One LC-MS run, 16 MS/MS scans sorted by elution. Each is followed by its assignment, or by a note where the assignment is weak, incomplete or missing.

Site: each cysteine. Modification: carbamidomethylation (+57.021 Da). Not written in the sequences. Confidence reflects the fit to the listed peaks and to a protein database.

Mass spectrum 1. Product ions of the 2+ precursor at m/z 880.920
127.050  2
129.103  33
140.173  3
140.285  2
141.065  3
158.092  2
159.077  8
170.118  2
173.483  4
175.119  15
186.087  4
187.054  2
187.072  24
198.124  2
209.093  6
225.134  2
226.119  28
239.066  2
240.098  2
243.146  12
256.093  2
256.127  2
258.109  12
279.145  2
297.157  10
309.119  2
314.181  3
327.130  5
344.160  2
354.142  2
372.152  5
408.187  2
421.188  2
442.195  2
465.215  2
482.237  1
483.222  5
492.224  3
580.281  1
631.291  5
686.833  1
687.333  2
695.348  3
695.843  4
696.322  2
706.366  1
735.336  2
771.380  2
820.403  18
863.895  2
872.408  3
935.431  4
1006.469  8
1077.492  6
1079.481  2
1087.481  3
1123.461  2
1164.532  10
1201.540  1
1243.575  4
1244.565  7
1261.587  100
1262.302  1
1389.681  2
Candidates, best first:
1. GEANKPSAADNK(hib)AMDR	0.90
Share of listed intensity explained: 69%
Backbone bonds with an ion: 13 of 15
Neutral mass: 1759.825 Da
Marked peaks: 158.09 is y1-NH3; 159.08 is a2; 175.12 is y1; 186.09 is internal AN; 187.07 is b2; 240.10 is b3-H2O; 243.15 is internal NK; 258.11 is b3; 314.18 is internal ANK; 344.16 is a4; 354.14 is b4-H2O; 372.15 is b4; 421.19 is y3; 442.20 is internal PSAAD; 482.24 is b5-H2O; 483.22 is b5-NH3; 492.22 is y4; 580.28 is b6-NH3; 631.29 is y11++; 686.83 is y12-NH3++; 687.33 is y12-NH3++ isotope; 695.35 is y12++; 695.84 is y12++ isotope; 706.37 is y5; 820.40 is y6; 872.41 is p-NH3++; 935.43 is y7; 1006.47 is y8; 1077.49 is y9; 1164.53 is y10; 1243.58 is y11-H2O; 1244.57 is y11-NH3; 1261.59 is y11; 1389.68 is y12

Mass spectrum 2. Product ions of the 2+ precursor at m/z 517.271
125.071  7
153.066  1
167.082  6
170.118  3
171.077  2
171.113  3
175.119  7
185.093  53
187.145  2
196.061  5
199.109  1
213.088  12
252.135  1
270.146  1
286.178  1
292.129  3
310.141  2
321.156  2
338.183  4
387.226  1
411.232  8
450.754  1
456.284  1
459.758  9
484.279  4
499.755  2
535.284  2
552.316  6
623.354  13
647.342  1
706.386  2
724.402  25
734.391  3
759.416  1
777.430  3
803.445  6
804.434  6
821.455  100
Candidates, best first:
1. DPPTAK(hib)YR	0.90
Share of listed intensity explained: 88%
Backbone bonds with an ion: 7 of 7
Neutral mass: 1032.527 Da
Marked peaks: 171.11 is internal PT-CO; 175.12 is y1; 185.09 is a2; 199.11 is internal PT; 213.09 is b2; 252.14 is internal PTA-H2O; 270.15 is internal PTA; 286.18 is internal AK(hib); 292.13 is b3-H2O; 310.14 is b3; 321.16 is y2-NH3; 338.18 is y2; 387.23 is internal TAK(hib); 411.23 is y6++; 450.75 is y7-H2O++; 459.76 is y7++; 484.28 is internal PTAK(hib); 535.28 is y3-NH3; 552.32 is y3; 623.35 is y4; 647.34 is internal PTAK(hib)Y; 706.39 is y5-H2O; 724.40 is y5; 803.45 is y6-H2O; 804.43 is y6-NH3; 821.46 is y6

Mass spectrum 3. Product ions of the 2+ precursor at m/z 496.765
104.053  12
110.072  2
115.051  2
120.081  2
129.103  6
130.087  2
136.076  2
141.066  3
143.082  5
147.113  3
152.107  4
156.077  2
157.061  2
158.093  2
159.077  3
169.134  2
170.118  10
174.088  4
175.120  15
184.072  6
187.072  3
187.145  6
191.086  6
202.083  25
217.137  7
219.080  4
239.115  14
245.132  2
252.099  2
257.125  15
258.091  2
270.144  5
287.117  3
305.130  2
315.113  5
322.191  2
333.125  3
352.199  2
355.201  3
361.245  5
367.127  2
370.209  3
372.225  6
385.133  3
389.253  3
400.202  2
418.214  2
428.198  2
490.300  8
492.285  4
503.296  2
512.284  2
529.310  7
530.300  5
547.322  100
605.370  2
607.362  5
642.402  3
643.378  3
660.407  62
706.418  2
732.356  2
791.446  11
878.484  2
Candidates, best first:
1. GGSMLGTK(hib)R	0.90
Share of listed intensity explained: 70%
Backbone bonds with an ion: 7 of 8
Neutral mass: 991.515 Da
Marked peaks: 104.05 is imm(M); 115.05 is b2; 141.07 is internal GT-H2O; 158.09 is y1-NH3; 159.08 is internal GT; 174.09 is a3; 175.12 is y1; 184.07 is b3-H2O; 191.09 is internal SM-CO; 202.08 is b3; 217.14 is internal ML-CO; 219.08 is internal SM; 245.13 is internal ML; 305.13 is a4; 315.11 is b4-H2O; 322.19 is y5-NH3++; 333.13 is b4; 372.23 is y2-NH3; 389.25 is y2; 428.20 is b5-H2O; 490.30 is y3; 529.31 is y4-H2O; 530.30 is y4-NH3; 547.32 is y4; 642.40 is y5-H2O; 643.38 is y5-NH3; 660.41 is y5; 791.45 is y6; 878.48 is y7

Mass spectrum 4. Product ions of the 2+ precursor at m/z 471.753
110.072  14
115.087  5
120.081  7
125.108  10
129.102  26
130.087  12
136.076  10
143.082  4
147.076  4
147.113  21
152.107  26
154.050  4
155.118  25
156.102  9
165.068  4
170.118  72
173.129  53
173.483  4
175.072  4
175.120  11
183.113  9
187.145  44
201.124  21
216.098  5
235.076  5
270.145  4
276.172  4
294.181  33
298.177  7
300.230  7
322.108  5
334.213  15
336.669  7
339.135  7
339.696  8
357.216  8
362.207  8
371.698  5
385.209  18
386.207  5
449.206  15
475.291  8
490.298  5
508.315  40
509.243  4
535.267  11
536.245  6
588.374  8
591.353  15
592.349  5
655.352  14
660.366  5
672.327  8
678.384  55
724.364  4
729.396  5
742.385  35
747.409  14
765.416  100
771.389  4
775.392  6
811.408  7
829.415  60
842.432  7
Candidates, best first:
1. LSSM(ox)K(hib)FK	0.90
Share of listed intensity explained: 56%
Backbone bonds with an ion: 6 of 6
Neutral mass: 941.491 Da
Marked peaks: 120.08 is imm(F); 129.10 is y1-H2O; 130.09 is y1-NH3; 147.11 is y1; 173.13 is a2; 183.11 is b2-H2O; 201.12 is b2; 270.15 is b3-H2O; 276.17 is y2-H2O; 294.18 is y2; 322.11 is internal SSM(ox); 339.70 is y5-CH4SO++; 371.70 is y5++; 449.21 is internal SM(ox)K(hib); 508.32 is y3; 509.24 is internal M(ox)K(hib)F; 591.35 is y4-CH4SO; 655.35 is y4; 678.38 is y5-CH4SO; 724.36 is y5-H2O; 742.39 is y5; 765.42 is y6-CH4SO; 811.41 is y6-H2O; 829.42 is y6

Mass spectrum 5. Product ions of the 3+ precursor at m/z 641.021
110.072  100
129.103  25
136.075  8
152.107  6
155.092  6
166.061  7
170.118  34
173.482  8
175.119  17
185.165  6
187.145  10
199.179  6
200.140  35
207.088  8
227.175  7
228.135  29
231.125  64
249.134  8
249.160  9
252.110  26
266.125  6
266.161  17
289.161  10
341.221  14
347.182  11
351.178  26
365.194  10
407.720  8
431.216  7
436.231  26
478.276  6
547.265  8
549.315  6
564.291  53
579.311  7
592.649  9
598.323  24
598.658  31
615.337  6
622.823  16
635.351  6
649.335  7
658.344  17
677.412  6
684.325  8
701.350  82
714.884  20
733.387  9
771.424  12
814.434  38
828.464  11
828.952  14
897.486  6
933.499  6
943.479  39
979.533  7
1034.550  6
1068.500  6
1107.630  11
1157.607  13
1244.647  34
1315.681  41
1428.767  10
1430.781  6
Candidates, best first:
1. KHNLLASK(hib)EIHQFNR	0.90
Share of listed intensity explained: 74%
Backbone bonds with an ion: 14 of 14
Neutral mass: 1920.041 Da
Marked peaks: 110.07 is imm(H); 175.12 is y1; 199.18 is internal LL-CO; 200.14 is internal NL-CO; 227.18 is internal LL; 228.14 is internal NL; 249.13 is b2-NH3; 252.11 is internal HN; 266.13 is internal HQ; 266.16 is b2; 289.16 is y2; 341.22 is internal NLL; 351.18 is y5++; 365.19 is internal HNL; 407.72 is y6++; 431.22 is internal SK(hib)E; 436.23 is y3; 478.28 is internal HNLL; 547.27 is y4-NH3; 564.29 is y4; 579.31 is y8++; 598.32 is y14+++; 598.66 is y14+++ isotope; 622.82 is y9++; 635.35 is p-NH3+++; 649.34 is y10-H2O++; 658.34 is y10++; 677.41 is b6; 684.33 is y5-NH3; 701.35 is y5; 714.88 is y11++; 771.42 is y12++; 814.43 is y6; 943.48 is y7; 1107.63 is b9; 1157.61 is y8; 1244.65 is y9; 1315.68 is y10; 1428.77 is y11

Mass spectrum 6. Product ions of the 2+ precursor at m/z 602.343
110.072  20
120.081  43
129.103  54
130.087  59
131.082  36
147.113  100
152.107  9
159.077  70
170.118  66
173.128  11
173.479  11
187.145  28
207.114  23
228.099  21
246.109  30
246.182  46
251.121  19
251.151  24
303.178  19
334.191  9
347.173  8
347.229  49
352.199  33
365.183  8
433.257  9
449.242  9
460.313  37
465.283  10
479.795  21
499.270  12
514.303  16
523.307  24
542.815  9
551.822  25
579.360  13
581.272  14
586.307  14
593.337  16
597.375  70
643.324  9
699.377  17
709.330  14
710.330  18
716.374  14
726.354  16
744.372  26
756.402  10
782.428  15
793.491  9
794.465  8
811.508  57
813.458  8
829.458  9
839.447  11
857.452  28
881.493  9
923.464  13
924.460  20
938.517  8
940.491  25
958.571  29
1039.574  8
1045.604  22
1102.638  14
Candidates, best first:
1. TGSFK(hib)HLTVK	0.90
Share of listed intensity explained: 74%
Backbone bonds with an ion: 9 of 9
Neutral mass: 1202.671 Da
Marked peaks: 110.07 is imm(H); 120.08 is imm(F); 129.10 is y1-H2O; 130.09 is y1-NH3; 131.08 is a2; 147.11 is y1; 159.08 is b2; 228.10 is b3-H2O; 246.11 is b3; 246.18 is y2; 251.15 is internal HL; 347.23 is y3; 352.20 is internal K(hib)H; 449.24 is internal SFK(hib); 460.31 is y4; 465.28 is internal K(hib)HL; 479.80 is y7++; 499.27 is internal FK(hib)H; 514.30 is y8-H2O++; 523.31 is y8++; 542.82 is y9-H2O++; 551.82 is y9++; 579.36 is y5-H2O; 593.34 is p-H2O++; 597.38 is y5; 716.37 is a6; 726.35 is b6-H2O; 744.37 is b6; 793.49 is y6-H2O; 811.51 is y6; 829.46 is a7; 839.45 is b7-H2O; 857.45 is b7; 940.49 is b8-H2O; 958.57 is y7; 1039.57 is b9-H2O; 1045.60 is y8; 1102.64 is y9

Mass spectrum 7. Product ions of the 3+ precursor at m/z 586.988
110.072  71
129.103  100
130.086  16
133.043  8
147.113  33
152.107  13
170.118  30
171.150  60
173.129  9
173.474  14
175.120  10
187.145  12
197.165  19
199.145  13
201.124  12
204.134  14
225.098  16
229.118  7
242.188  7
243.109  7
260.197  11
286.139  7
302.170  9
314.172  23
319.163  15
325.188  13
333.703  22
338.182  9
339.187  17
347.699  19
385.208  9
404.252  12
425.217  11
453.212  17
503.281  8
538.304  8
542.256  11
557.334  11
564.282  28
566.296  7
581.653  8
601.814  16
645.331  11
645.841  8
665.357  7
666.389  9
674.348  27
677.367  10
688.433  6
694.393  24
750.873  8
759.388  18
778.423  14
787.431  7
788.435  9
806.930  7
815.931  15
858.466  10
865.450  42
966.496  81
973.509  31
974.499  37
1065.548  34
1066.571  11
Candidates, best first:
1. KIDLSHVTSK(hib)CGSLK	0.90
Share of listed intensity explained: 56%
Backbone bonds with an ion: 12 of 14
Neutral mass: 1757.942 Da
Marked peaks: 110.07 is imm(H); 129.10 is y1-H2O; 130.09 is y1-NH3; 133.04 is imm(C(cam)); 147.11 is y1; 173.13 is internal LS-CO; 201.12 is internal LS; 225.10 is internal SH; 229.12 is internal ID; 242.19 is b2; 260.20 is y2; 302.17 is internal SK(hib); 338.18 is internal LSH; 339.19 is b6-NH3++; 347.70 is b6++; 404.25 is y4; 425.22 is internal SHVT; 453.21 is internal DLSH; 557.33 is b5; 564.28 is y5; 601.81 is y10++; 645.33 is y11++; 677.37 is b6-NH3; 694.39 is b6; 750.87 is y13-NH3++; 759.39 is y13++; 778.42 is y6; 806.93 is b14++; 815.93 is y14++; 865.45 is y7; 966.50 is y8

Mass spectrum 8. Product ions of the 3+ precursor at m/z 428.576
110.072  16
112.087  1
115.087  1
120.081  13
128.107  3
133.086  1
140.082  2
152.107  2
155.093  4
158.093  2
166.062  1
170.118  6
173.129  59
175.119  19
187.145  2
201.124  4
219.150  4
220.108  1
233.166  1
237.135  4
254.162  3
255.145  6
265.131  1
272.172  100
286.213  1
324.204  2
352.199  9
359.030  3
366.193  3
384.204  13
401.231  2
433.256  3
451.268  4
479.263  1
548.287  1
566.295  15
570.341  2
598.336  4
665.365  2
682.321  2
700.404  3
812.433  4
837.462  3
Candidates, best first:
1. SLFVHK(hib)VDPR	0.90
Share of listed intensity explained: 84%
Backbone bonds with an ion: 5 of 9
Neutral mass: 1282.706 Da
Marked peaks: 110.07 is imm(H); 112.09 is imm(R-NH3); 120.08 is imm(F); 158.09 is y1-NH3; 173.13 is a2; 175.12 is y1; 201.12 is b2; 237.14 is internal VH; 254.16 is y2-H2O; 255.15 is y2-NH3; 272.17 is y2; 324.20 is internal HK(hib)-CO; 352.20 is internal HK(hib); 384.20 is internal FVH; 451.27 is internal VHK(hib); 566.30 is internal HK(hib)VD; 598.34 is internal FVHK(hib); 700.40 is y5; 837.46 is y6

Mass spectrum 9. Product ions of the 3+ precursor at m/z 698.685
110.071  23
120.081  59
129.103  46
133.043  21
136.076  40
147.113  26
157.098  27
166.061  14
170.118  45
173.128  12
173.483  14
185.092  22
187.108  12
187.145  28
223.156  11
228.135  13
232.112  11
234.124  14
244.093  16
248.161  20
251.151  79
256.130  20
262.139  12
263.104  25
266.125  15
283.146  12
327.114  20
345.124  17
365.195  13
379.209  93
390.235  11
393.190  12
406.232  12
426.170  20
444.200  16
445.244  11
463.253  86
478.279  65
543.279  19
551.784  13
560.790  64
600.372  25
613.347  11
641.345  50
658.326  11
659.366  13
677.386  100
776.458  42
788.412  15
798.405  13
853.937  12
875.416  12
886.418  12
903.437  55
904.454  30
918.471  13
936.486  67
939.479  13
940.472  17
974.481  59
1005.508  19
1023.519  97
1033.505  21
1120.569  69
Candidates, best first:
1. LHQVYFDAPSCVK(hib)GGTTK	0.90
Share of listed intensity explained: 79%
Backbone bonds with an ion: 15 of 17
Neutral mass: 2093.033 Da
Marked peaks: 110.07 is imm(H); 120.08 is imm(F); 129.10 is y1-H2O; 133.04 is imm(C(cam)); 136.08 is imm(Y); 147.11 is y1; 157.10 is internal PS-CO; 185.09 is internal PS; 223.16 is a2; 228.14 is internal QV; 248.16 is y2; 251.15 is b2; 256.13 is internal APS; 263.10 is internal FD; 266.13 is internal HQ; 327.11 is internal PSC-H2O; 345.12 is internal PSC; 365.20 is internal HQV; 379.21 is b3; 406.23 is y4; 426.17 is internal YFD; 445.24 is y5-H2O; 463.25 is y5; 478.28 is b4; 551.78 is y10-H2O++; 560.79 is y10++; 613.35 is a5; 641.35 is b5; 658.33 is internal PSCVK(hib); 677.39 is y6; 776.46 is y7; 788.41 is b6; 886.42 is b7-NH3; 903.44 is b7; 918.47 is y8-H2O; 936.49 is y8; 974.48 is b8; 1005.51 is y9-H2O; 1023.52 is y9; 1120.57 is y10

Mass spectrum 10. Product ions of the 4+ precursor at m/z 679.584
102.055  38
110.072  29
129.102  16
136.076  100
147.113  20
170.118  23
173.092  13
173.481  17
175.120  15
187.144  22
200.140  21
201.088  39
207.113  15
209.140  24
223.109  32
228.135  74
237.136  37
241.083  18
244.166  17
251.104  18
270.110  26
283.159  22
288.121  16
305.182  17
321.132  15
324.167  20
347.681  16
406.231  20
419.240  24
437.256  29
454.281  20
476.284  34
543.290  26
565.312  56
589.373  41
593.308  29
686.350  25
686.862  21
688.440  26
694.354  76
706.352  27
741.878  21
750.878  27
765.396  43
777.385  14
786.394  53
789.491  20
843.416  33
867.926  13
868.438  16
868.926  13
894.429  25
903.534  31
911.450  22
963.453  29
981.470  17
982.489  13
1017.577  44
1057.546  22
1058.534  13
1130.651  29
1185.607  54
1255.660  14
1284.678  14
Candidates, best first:
1. HVSIQEAESYAESVGAK(hib)HYHTSAK	0.90
Share of listed intensity explained: 73%
Backbone bonds with an ion: 20 of 23
Neutral mass: 2714.307 Da
Marked peaks: 102.06 is imm(E); 110.07 is imm(H); 129.10 is y1-H2O; 136.08 is imm(Y); 147.11 is y1; 173.09 is internal EA-CO; 200.14 is y2-H2O; 201.09 is internal EA; 209.14 is a2; 223.11 is internal SY-CO; 228.14 is internal VGA; 237.14 is b2; 251.10 is internal SY; 270.11 is internal AES-H2O; 283.16 is b5++; 288.12 is internal AES; 305.18 is y3; 324.17 is b3; 347.68 is b6++; 406.23 is y4; 419.24 is b4-H2O; 437.26 is b4; 543.29 is y5; 565.31 is b5; 593.31 is y10++; 686.35 is y12++; 694.35 is b6; 706.35 is y6; 741.88 is y13-H2O++; 750.88 is y13++; 765.40 is b7; 777.39 is y14-H2O++; 786.39 is y14++; 843.42 is y7; 867.93 is y15++; 894.43 is b8; 911.45 is y16++; 963.45 is b9-H2O; 981.47 is b9; 1057.55 is y8; 1185.61 is y10; 1284.68 is y11

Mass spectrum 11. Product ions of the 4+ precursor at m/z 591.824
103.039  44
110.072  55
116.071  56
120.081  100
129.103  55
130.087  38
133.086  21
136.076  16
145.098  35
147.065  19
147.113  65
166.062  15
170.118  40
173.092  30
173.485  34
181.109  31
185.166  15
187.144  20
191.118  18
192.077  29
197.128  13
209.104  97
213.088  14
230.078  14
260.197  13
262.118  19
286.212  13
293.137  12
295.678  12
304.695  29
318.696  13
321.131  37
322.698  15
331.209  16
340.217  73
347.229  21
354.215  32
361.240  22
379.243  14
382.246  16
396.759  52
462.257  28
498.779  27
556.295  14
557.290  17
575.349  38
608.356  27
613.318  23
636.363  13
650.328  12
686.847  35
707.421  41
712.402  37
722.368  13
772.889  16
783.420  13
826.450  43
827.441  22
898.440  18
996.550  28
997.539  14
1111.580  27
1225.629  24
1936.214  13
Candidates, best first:
1. AHGKK(hib)VITAFNDGLNHLDSLK	0.60
2. AHGK(hib)KVITAFNDGLNHLDSLK	0.30
The doubt is over which residue is modified.
Neutral mass: 2363.267 Da
Marked peaks (top candidate): 110.07 is imm(H); 120.08 is imm(F); 129.10 is y1-H2O; 130.09 is y1-NH3; 145.10 is internal TA-CO; 147.11 is y1; 173.09 is internal TA; 181.11 is a2; 209.10 is b2; 230.08 is internal ND; 260.20 is y2; 262.12 is internal FN; 295.68 is b5-H2O++; 347.23 is y3; 354.22 is b6++; 462.26 is y4; 498.78 is y9++; 556.30 is y10++; 575.35 is y5; 608.36 is b5; 613.32 is y11++; 686.85 is y12++; 707.42 is b6; 712.40 is y6; 722.37 is y13++; 772.89 is y14++; 826.45 is y7; 996.55 is y9; 1111.58 is y10; 1225.63 is y11

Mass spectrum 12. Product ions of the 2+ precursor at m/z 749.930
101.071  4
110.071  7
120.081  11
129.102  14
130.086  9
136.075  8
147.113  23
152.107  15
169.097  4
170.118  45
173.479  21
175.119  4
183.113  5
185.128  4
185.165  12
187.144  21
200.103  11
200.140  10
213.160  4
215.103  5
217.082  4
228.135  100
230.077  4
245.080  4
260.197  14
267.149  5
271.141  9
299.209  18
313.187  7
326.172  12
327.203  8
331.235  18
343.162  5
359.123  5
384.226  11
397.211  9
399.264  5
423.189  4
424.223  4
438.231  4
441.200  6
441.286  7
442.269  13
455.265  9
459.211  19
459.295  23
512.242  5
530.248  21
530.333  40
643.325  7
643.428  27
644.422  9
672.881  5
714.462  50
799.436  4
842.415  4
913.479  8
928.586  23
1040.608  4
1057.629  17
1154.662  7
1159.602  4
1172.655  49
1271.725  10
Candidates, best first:
1. GGLVDEK(hib)ALAQALK	0.90
Share of listed intensity explained: 62%
Backbone bonds with an ion: 9 of 13
Neutral mass: 1497.845 Da
Marked peaks: 101.07 is imm(Q); 129.10 is y1-H2O; 130.09 is y1-NH3; 147.11 is y1; 185.13 is internal AL; 185.17 is internal LV-CO; 200.10 is internal AQ; 200.14 is a3; 213.16 is internal LV; 215.10 is internal VD; 217.08 is internal DE-CO; 228.14 is b3; 245.08 is internal DE; 260.20 is y2; 271.14 is internal AQA; 299.21 is a4; 313.19 is internal LAQ; 327.20 is b4; 331.24 is y3; 384.23 is internal ALAQ; 399.26 is internal K(hib)AL; 424.22 is b5-H2O; 441.20 is internal DEK(hib)-H2O; 441.29 is y4-H2O; 442.27 is y4-NH3; 459.21 is internal DEK(hib); 459.30 is y4; 530.25 is internal DEK(hib)A; 530.33 is y5; 928.59 is y8; 1040.61 is y9-NH3; 1057.63 is y9; 1172.66 is y10; 1271.73 is y11

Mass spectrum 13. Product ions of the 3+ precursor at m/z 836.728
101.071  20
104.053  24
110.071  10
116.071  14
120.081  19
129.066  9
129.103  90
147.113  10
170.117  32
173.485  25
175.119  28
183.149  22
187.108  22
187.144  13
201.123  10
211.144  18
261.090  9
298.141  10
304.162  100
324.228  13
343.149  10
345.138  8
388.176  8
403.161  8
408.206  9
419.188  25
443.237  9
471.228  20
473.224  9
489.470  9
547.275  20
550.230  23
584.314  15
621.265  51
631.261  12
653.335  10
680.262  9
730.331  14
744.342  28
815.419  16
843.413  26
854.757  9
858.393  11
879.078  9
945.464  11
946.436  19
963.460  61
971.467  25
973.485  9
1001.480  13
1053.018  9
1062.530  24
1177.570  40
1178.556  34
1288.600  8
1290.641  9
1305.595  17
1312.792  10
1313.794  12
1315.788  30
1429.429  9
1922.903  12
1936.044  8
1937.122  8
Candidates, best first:
1. LPLMECVQMTQDVQK(hib)AMDER	0.90
Share of listed intensity explained: 55%
Backbone bonds with an ion: 15 of 19
Neutral mass: 2507.162 Da
Marked peaks: 101.07 is imm(Q); 104.05 is imm(M); 175.12 is y1; 183.15 is a2; 211.14 is b2; 261.09 is internal ME; 304.16 is y2; 324.23 is b3; 345.14 is internal TQD; 419.19 is y3; 471.23 is internal PLME; 473.22 is y7-H2O++; 550.23 is y4; 584.31 is b5; 621.27 is y5; 631.26 is internal PLMEC; 730.33 is internal PLMECV; 744.34 is b6; 815.42 is a7; 843.41 is b7; 946.44 is y7-NH3; 963.46 is y7; 971.47 is b8; 1062.53 is y8; 1177.57 is y9; 1288.60 is y10-NH3; 1305.60 is y10

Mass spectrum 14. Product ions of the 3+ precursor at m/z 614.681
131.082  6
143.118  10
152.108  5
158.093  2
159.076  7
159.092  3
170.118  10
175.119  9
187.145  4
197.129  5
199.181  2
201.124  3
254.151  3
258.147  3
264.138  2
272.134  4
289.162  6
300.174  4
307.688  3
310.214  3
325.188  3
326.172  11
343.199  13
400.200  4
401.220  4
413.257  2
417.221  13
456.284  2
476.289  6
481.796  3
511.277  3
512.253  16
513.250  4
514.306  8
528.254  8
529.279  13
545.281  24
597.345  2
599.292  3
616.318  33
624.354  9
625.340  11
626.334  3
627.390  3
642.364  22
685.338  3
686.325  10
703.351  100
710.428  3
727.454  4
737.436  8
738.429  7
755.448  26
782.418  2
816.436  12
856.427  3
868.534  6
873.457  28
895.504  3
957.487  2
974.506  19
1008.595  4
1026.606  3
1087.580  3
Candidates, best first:
1. QK(hib)WLLLTGISAQQNR	0.90
Share of listed intensity explained: 87%
Backbone bonds with an ion: 13 of 14
Neutral mass: 1841.021 Da
Marked peaks: 131.08 is internal TG-CO; 158.09 is y1-NH3; 159.08 is internal TG; 159.09 is imm(W); 175.12 is y1; 201.12 is internal IS; 258.15 is internal GIS; 272.13 is y2-NH3; 289.16 is y2; 300.17 is internal WL; 325.19 is b2-H2O; 326.17 is b2-NH3; 343.20 is b2; 400.20 is y3-NH3; 401.22 is internal K(hib)W; 413.26 is internal WLL; 417.22 is y3; 476.29 is b7-H2O++; 512.25 is b3-NH3; 514.31 is internal K(hib)WL; 528.25 is y4-NH3; 529.28 is b3; 545.28 is y4; 599.29 is y5-NH3; 616.32 is y5; 624.35 is b4-H2O; 625.34 is b4-NH3; 627.39 is internal K(hib)WLL; 642.36 is b4; 685.34 is y6-H2O; 686.33 is y6-NH3; 703.35 is y6; 727.45 is a5; 737.44 is b5-H2O; 738.43 is b5-NH3; 755.45 is b5; 816.44 is y7; 856.43 is y8-NH3; 868.53 is b6; 873.46 is y8; 957.49 is y9-NH3; 974.51 is y9; 1008.60 is b8-H2O; 1026.61 is b8; 1087.58 is y10

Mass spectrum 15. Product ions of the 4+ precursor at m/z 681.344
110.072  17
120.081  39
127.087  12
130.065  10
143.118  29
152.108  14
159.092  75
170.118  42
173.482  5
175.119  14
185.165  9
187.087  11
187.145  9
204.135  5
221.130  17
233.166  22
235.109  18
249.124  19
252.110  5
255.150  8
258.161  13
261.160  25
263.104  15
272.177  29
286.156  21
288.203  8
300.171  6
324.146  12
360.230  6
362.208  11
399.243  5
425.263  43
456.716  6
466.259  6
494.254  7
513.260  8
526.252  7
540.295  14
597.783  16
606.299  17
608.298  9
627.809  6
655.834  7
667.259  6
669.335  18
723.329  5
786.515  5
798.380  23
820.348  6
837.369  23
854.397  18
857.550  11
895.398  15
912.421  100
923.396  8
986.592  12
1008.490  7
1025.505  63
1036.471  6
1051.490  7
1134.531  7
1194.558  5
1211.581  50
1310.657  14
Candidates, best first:
1. GIWHNDNK(hib)TFLVWINEEDHLR	0.90
Share of listed intensity explained: 79%
Backbone bonds with an ion: 15 of 20
Neutral mass: 2721.347 Da
Marked peaks: 110.07 is imm(H); 120.08 is imm(F); 143.12 is a2; 159.09 is imm(W); 175.12 is y1; 221.13 is internal TF-CO; 233.17 is internal FL-CO; 249.12 is internal TF; 252.11 is internal HN; 258.16 is internal VW-CO; 261.16 is internal FL; 272.18 is internal IW-CO; 286.16 is internal VW; 288.20 is y2; 300.17 is internal IW; 324.15 is internal WH; 360.23 is internal FLV; 362.21 is internal TFL; 399.24 is internal LVW; 425.26 is y3; 456.72 is y7++; 466.26 is a4; 494.25 is b4; 513.26 is y8++; 526.25 is b8++; 540.30 is y4; 597.78 is y9-NH3++; 606.30 is y9++; 608.30 is b5; 655.83 is y10++; 669.34 is y5; 723.33 is b6; 798.38 is y6; 820.35 is b7-NH3; 837.37 is b7; 895.40 is y7-NH3; 912.42 is y7; 1008.49 is y8-NH3; 1025.51 is y8; 1051.49 is b8; 1134.53 is b9-H2O; 1194.56 is y9-NH3; 1211.58 is y9; 1310.66 is y10

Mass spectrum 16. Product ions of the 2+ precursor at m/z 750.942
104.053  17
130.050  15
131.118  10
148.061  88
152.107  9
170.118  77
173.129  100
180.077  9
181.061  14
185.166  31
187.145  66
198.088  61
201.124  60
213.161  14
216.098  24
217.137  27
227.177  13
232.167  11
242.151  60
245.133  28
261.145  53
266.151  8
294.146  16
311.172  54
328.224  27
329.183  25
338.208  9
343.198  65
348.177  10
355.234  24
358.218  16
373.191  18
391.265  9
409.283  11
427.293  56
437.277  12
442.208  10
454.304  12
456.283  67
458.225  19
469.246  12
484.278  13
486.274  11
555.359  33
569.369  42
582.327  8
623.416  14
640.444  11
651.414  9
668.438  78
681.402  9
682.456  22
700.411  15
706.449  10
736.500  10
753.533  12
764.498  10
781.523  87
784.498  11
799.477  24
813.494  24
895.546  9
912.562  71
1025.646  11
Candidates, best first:
1. VLK(hib)QLLMLQSLE	0.90
Share of listed intensity explained: 47%
Backbone bonds with an ion: 9 of 11
Neutral mass: 1499.869 Da
Marked peaks: 104.05 is imm(M); 130.05 is y1-H2O; 148.06 is y1; 185.17 is a2; 213.16 is b2; 261.15 is y2; 311.17 is internal LQS-H2O; 329.18 is internal LQS; 348.18 is y3; 355.23 is internal QLL; 358.22 is internal LLM; 373.19 is internal MLQ; 391.27 is b6++; 409.28 is b3-H2O; 427.29 is b3; 456.28 is internal LK(hib)Q; 458.23 is y4-H2O; 486.27 is internal QLLM; 569.37 is internal LK(hib)QL; 640.44 is a5; 651.41 is b5-NH3; 668.44 is b5; 764.50 is b6-NH3; 781.52 is b6; 912.56 is b7; 1025.65 is b8

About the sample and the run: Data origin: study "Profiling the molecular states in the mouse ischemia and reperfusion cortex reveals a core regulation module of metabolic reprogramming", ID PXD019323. The sample originates from Mus musculus. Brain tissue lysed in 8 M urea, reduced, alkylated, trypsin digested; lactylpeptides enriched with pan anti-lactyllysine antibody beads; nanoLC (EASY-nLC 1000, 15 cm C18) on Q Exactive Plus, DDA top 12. Proteolytic enzyme: trypsin. Fragmentation: HCD; instrument: Q Exactive Plus.